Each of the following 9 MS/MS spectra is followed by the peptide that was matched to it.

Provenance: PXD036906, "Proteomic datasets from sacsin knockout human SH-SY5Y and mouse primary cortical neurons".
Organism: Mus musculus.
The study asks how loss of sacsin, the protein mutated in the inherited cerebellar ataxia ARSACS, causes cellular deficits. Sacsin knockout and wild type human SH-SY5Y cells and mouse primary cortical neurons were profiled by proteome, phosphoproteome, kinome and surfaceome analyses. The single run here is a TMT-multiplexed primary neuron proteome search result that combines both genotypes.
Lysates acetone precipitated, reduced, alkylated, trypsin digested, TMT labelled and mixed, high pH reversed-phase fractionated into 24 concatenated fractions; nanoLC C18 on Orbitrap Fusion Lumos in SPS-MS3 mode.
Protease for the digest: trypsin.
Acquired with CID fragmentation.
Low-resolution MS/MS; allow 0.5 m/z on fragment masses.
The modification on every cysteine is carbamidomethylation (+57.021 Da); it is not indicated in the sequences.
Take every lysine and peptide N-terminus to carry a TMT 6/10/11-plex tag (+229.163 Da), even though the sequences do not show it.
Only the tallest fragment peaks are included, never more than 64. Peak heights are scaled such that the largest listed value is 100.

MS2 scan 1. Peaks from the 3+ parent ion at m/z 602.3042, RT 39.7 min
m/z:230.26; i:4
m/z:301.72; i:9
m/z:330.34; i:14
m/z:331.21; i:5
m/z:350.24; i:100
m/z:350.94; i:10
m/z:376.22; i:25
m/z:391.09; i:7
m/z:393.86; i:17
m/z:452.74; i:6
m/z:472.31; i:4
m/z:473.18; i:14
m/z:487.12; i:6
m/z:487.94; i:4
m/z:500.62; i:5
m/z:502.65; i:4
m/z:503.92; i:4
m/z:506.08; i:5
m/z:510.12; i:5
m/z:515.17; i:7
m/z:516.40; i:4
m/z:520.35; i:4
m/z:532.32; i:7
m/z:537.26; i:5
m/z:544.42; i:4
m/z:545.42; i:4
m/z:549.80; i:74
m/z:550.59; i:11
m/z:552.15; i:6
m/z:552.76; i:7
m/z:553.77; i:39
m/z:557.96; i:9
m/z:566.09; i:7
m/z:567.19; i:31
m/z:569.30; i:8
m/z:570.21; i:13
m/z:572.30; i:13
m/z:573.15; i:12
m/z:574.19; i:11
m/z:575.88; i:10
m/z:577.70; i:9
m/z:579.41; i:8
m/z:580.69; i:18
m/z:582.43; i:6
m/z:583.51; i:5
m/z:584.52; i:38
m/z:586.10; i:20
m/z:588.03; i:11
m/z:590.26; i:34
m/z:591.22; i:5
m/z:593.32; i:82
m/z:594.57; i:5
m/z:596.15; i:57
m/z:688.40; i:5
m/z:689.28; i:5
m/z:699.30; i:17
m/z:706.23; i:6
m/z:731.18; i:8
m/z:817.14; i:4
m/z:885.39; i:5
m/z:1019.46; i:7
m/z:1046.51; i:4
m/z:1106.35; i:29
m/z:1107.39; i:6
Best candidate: DSAADQSDSPPEK
Chance of being right: 0.99
Modifications: only the fixed ones; Precursor error: +0.9 ppm; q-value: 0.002; Neutral mass: 1803.891 Da; Residues whose order the peaks leave open: D1-D5, Q6-S7, P11-E12
Ion assignments: 301.72 -> y3(2+), 350.24 -> y4(2+), 376.22 -> y1, 393.86 -> y5(2+), 452.74 -> b7(2+), 487.12 -> y2-18, 510.12 -> b8(2+), 549.80 -> y8-18(2+), 553.77 -> b9(2+), 593.32 -> b10-18(2+), 596.15 -> precursor-18(3+), 689.28 -> b5, 699.30 -> y4, 1019.46 -> b8, 1106.35 -> b9, 1107.39 -> b9+i

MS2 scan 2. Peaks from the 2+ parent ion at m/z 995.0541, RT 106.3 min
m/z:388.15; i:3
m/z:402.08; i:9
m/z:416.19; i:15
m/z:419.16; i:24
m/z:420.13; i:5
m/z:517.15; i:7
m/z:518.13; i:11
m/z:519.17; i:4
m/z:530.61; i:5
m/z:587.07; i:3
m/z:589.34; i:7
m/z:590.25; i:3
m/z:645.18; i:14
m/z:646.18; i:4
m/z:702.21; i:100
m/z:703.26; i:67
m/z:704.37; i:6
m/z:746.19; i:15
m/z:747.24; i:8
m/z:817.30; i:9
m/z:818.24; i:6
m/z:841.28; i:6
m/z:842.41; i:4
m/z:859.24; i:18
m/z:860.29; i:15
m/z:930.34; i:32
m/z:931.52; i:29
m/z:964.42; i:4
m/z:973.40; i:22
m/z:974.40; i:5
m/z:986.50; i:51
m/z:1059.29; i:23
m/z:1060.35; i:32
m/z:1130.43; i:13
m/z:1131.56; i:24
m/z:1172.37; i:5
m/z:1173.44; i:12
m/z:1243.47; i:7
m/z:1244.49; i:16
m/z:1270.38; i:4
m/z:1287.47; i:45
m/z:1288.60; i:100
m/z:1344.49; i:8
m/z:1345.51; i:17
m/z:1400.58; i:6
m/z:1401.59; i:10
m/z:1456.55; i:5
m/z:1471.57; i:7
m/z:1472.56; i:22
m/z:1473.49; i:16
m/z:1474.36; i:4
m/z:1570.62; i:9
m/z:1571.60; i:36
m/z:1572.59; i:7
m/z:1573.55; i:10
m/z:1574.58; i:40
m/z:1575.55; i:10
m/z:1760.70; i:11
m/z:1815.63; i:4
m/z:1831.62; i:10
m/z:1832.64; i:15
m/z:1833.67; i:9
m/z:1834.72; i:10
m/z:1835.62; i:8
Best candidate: WTQTLAELDLAVPFR
Chance of being right: 0.99
Modifications: only the fixed ones; Precursor error: +0.1 ppm; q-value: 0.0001; Neutral mass: 1988.094 Da; Residues whose order the peaks leave open: A6-L8, P13-R15
Ion assignments: 388.15 -> a1, 402.08 -> y3-17, 416.19 -> b1, 419.16 -> y3, 420.13 -> y3+i, 517.15 -> b2, 518.13 -> y4, 519.17 -> y4+i, 589.34 -> y5, 590.25 -> y5+i, 645.18 -> b3, 646.18 -> b3+i, 702.21 -> y6, 746.19 -> b4, 747.24 -> b4+i, 817.30 -> y7, 818.24 -> y7+i, 841.28 -> b5-18, 859.24 -> b5, 930.34 -> y8 or b6, 1059.29 -> b7 or y9, 1130.43 -> y10, 1172.37 -> b8, 1243.47 -> y11, 1270.38 -> b9-17, 1287.47 -> b9, 1344.49 -> y12, 1400.58 -> b10, 1471.57 -> b11, 1472.56 -> y13, 1473.49 -> y13+i, 1570.62 -> b12, 1573.55 -> y14

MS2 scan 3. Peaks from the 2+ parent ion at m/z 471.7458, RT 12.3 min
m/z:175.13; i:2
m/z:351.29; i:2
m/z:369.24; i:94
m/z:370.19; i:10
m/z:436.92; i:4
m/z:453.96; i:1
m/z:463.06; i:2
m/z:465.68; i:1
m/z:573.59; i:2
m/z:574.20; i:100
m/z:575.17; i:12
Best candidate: DGGDPPR
Chance of being right: 0.90
Modifications: only the fixed ones; Precursor error: +0.1 ppm; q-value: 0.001; Neutral mass: 941.477 Da; Residues whose order the peaks leave open: D1-D4
Ion assignments: 175.13 -> y1, 351.29 -> y3-18, 369.24 -> y3, 370.19 -> y3+i, 574.20 -> b4, 575.17 -> b4+i

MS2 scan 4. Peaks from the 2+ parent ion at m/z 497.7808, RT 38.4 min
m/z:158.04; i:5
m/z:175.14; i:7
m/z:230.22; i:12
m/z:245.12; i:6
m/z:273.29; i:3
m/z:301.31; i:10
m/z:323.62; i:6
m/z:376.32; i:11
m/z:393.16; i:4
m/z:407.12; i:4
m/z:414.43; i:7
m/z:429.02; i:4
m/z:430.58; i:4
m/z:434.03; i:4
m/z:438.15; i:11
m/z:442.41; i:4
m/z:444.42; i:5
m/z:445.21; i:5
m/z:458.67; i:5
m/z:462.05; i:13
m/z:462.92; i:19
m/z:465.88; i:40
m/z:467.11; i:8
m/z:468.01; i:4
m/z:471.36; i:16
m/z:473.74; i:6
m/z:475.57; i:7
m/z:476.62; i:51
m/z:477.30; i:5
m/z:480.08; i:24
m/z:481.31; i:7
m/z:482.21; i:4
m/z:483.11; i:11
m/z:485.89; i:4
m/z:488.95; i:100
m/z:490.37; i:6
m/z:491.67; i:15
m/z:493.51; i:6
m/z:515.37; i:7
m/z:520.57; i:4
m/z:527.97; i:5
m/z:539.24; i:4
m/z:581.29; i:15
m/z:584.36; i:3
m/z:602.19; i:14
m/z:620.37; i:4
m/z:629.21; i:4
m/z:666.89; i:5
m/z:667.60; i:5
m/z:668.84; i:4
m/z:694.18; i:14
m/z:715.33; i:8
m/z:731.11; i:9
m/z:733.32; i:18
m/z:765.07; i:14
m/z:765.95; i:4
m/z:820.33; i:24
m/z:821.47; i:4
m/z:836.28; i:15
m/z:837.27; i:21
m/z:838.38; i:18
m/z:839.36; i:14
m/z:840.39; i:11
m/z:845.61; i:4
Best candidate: ALTSMSR
Chance of being right: 0.99
Modifications: only the fixed ones; Precursor error: -1.0 ppm; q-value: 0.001; Neutral mass: 993.547 Da; Residues whose order the peaks leave open: none
Ion assignments: 158.04 -> y1-17, 175.14 -> y1, 245.12 -> y2-17, 301.31 -> b1, 393.16 -> y3, 462.05 -> y4-18, 480.08 -> y4, 488.95 -> precursor-18(2+), 515.37 -> b3, 581.29 -> y5, 584.36 -> b4-18, 602.19 -> b4, 694.18 -> y6, 715.33 -> b5-18, 733.32 -> b5, 820.33 -> b6, 821.47 -> b6+i

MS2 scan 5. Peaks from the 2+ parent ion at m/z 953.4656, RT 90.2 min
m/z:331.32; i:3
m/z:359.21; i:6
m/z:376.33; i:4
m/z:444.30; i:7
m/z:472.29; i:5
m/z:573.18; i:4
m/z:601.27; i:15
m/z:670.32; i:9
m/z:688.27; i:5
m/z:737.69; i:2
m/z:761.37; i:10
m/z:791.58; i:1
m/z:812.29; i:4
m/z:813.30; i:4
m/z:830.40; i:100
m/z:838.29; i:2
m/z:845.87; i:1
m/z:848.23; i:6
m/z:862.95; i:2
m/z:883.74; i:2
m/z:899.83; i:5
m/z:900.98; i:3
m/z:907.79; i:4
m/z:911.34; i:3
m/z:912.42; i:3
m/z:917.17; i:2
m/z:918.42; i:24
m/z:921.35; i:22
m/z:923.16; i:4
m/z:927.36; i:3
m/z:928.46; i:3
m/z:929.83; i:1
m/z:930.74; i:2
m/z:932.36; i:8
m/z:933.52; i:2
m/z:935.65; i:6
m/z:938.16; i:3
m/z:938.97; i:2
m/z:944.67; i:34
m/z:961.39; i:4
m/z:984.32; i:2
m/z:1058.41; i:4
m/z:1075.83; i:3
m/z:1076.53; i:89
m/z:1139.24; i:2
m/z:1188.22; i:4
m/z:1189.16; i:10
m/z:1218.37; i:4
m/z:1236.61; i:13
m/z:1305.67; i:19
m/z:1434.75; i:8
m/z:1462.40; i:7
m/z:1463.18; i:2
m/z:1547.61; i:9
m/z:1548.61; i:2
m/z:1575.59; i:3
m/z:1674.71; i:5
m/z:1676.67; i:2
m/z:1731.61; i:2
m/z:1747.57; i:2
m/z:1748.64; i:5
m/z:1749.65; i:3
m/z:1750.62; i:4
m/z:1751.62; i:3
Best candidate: ELESCIDCPELVGR
Chance of being right: 0.99
Modifications: only the fixed ones; Precursor error: -0.4 ppm; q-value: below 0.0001; Neutral mass: 1904.917 Da; Residues whose order the peaks leave open: P9-L11
Ion assignments: 359.21 -> b1, 472.29 -> b2, 601.27 -> b3, 670.32 -> y6 or b4-18, 688.27 -> b4, 812.29 -> y7-18, 830.40 -> y7, 848.23 -> b5, 927.36 -> y8-18, 928.46 -> y8-17, 944.67 -> precursor-18(2+), 961.39 -> b6, 1076.53 -> b7, 1236.61 -> b8, 1305.67 -> y11, 1434.75 -> y12, 1547.61 -> y13, 1548.61 -> y13+i, 1575.59 -> b11, 1674.71 -> b12, 1731.61 -> b13

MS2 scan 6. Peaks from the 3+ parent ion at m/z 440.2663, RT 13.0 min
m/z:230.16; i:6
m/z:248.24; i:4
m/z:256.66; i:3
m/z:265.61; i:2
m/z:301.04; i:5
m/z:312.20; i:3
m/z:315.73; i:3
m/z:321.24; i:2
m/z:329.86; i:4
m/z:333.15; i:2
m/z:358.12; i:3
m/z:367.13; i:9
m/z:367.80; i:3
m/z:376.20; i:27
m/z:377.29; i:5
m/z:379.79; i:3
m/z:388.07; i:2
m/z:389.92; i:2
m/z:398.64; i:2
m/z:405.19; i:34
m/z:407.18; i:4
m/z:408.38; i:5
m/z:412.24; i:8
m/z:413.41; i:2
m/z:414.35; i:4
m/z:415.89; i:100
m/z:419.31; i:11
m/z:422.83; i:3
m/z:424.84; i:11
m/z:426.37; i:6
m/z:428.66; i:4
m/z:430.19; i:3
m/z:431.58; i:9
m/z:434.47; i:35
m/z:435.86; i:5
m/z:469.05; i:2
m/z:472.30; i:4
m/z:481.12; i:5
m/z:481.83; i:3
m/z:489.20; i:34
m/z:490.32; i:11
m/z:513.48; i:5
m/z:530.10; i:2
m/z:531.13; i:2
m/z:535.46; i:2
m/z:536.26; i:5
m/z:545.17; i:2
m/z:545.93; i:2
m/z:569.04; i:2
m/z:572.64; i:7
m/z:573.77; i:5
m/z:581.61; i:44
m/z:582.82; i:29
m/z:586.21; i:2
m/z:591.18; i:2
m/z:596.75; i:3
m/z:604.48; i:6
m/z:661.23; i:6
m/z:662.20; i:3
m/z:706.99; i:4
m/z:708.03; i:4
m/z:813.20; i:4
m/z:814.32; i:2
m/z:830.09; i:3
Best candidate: RGSQGDIK
Chance of being right: 0.99
Modifications: only the fixed ones; Precursor error: +0.0 ppm; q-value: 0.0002; Neutral mass: 1317.777 Da; Residues whose order the peaks leave open: R1-S3, G5-D6
Ion assignments: 376.20 -> y1, 377.29 -> y1+i, 415.89 -> b6(2+), 434.47 -> precursor-18(3+), 489.20 -> y2, 490.32 -> y2+i, 530.10 -> b3, 661.23 -> y4, 662.20 -> y4+i

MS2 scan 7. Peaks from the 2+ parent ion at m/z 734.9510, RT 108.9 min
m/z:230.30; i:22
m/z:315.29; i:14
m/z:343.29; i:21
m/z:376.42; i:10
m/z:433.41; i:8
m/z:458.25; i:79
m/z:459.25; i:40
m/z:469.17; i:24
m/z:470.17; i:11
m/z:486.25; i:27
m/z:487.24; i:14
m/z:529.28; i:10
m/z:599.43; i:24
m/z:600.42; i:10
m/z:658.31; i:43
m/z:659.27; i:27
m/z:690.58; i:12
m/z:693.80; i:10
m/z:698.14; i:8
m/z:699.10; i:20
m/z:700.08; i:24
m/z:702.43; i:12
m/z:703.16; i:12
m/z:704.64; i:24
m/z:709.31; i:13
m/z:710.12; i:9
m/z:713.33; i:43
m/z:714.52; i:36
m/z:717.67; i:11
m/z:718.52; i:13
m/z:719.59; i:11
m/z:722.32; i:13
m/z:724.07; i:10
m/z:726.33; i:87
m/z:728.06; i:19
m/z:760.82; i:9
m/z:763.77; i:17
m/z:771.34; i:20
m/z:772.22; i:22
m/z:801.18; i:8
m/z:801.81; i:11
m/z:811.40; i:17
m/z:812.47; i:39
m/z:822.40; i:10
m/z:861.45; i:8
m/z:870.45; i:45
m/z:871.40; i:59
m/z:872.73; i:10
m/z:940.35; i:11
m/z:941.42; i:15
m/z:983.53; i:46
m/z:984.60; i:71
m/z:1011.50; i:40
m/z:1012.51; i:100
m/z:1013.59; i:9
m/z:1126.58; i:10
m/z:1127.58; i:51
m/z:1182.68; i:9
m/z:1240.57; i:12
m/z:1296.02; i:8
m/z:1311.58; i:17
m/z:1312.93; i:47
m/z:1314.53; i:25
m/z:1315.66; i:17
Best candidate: IDAELVLPTIR
Chance of being right: 0.99
Modifications: only the fixed ones; Precursor error: +0.7 ppm; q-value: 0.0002; Neutral mass: 1467.887 Da; Residues whose order the peaks leave open: P8-R11
Ion assignments: 315.29 -> a1, 343.29 -> b1, 458.25 -> b2, 486.25 -> y4, 529.28 -> b3, 599.43 -> y5, 600.42 -> y5+i, 658.31 -> b4, 726.33 -> precursor-18(2+), 771.34 -> b5, 811.40 -> y7, 870.45 -> b6, 983.53 -> b7, 1011.50 -> y9, 1126.58 -> y10

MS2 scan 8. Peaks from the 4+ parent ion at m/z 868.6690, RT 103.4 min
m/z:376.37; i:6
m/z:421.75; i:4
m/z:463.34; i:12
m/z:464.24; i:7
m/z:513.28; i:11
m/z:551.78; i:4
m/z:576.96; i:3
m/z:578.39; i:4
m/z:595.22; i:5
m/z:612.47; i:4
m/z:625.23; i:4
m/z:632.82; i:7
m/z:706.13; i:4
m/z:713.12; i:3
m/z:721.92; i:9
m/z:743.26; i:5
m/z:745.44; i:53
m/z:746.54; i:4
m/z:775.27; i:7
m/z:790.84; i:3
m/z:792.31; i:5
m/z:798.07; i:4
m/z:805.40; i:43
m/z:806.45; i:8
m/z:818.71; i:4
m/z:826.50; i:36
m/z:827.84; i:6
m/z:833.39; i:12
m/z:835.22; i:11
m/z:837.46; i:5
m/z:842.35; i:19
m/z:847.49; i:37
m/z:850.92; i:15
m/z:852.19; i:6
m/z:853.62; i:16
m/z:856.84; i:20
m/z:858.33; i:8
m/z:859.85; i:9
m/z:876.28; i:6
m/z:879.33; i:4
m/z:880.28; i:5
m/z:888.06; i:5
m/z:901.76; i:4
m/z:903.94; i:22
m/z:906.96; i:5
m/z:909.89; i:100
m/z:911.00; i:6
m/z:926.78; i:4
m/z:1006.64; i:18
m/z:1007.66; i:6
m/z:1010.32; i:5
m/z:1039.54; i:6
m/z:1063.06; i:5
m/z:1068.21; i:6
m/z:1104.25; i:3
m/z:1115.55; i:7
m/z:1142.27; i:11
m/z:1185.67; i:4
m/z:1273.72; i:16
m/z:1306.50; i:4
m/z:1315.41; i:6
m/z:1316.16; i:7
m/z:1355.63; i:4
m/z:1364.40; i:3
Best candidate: SSVELPPYSGTLCSIQAEDELPDGQEHQR
Chance of being right: 0.90
Modifications: only the fixed ones; Precursor error: +0.2 ppm; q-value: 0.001; Neutral mass: 3470.647 Da; Residues whose order the peaks leave open: S1-L5, P7-Y8, G10-T11, C13-I15, Q16-R29
Ion assignments: 745.44 -> b5, 746.54 -> b5+i, 826.50 -> y14(2+), 842.35 -> b6, 903.94 -> y24-18(3+), 909.89 -> y24(3+), 1006.64 -> y17(2+), 1063.06 -> y18(2+), 1142.27 -> y20(2+), 1185.67 -> y21(2+), 1364.40 -> y24(2+)

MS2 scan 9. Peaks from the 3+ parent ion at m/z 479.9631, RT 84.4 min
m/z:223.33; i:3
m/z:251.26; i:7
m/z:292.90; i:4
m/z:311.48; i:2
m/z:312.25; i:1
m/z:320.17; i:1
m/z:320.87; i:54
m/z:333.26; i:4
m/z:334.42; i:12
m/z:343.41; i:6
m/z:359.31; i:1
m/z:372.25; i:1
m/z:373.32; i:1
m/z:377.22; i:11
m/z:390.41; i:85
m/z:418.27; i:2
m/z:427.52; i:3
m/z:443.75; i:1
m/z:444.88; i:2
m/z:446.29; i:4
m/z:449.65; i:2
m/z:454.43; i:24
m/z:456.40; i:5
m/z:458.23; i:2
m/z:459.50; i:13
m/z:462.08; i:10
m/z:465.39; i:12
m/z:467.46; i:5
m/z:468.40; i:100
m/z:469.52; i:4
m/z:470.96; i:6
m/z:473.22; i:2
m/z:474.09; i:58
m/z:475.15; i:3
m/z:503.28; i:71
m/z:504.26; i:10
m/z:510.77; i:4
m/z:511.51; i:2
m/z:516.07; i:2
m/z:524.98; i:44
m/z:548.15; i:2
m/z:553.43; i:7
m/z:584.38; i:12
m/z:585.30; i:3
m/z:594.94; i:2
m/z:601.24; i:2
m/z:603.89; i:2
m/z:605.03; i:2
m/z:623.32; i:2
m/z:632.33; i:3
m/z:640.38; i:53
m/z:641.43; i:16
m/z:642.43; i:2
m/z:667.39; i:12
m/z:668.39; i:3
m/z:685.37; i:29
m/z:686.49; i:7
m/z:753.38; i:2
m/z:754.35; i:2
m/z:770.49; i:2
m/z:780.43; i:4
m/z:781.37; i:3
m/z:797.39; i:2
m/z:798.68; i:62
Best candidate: LLQTLHLGTGR
Chance of being right: 0.99
Modifications: only the fixed ones; Precursor error: +0.6 ppm; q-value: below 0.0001; Neutral mass: 1436.867 Da; Residues whose order the peaks leave open: L1-L2, T9-G10
Ion assignments: 320.87 -> y6(2+), 333.26 -> y3, 377.22 -> y7(2+), 390.41 -> y4, 456.40 -> b2, 459.50 -> b6-18(2+), 468.40 -> b6(2+), 474.09 -> precursor-18(3+), 503.28 -> y5, 504.26 -> y5+i, 524.98 -> b7(2+), 553.43 -> b8(2+), 584.38 -> b3, 585.30 -> b3+i, 632.33 -> b10(2+), 640.38 -> y6, 641.43 -> y6+i, 667.39 -> b4-18, 685.37 -> b4, 686.49 -> b4+i, 753.38 -> y7, 798.68 -> b5